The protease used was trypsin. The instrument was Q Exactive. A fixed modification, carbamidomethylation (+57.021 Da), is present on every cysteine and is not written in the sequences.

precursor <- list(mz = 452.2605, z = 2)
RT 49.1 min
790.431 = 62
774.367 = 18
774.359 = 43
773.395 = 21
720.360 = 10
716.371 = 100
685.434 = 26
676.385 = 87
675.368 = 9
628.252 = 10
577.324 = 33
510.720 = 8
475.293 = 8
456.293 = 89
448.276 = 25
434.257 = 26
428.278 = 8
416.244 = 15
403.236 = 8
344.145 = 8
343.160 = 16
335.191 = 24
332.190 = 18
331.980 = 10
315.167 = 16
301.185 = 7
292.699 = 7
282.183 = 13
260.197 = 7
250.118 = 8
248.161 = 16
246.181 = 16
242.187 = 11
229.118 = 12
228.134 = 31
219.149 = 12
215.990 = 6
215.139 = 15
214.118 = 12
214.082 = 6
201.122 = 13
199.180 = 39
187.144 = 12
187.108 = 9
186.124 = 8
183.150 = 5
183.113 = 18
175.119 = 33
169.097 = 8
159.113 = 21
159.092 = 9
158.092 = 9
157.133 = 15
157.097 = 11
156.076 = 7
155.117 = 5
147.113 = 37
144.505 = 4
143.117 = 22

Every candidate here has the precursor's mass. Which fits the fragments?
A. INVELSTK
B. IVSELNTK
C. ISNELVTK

A, which is INVELSTK. The counts of b and y ions that match are 8 for A, 4 for B and 5 for C.

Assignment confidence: confident
Identified fragments: y1 = 147.113, b2 = 228.134, y2 = 248.161, y3 = 335.191, internal-NVE = 343.160, y4 = 448.276, y5 = 577.324, y6 = 676.385, y7-NH3 = 773.395, y7 = 790.431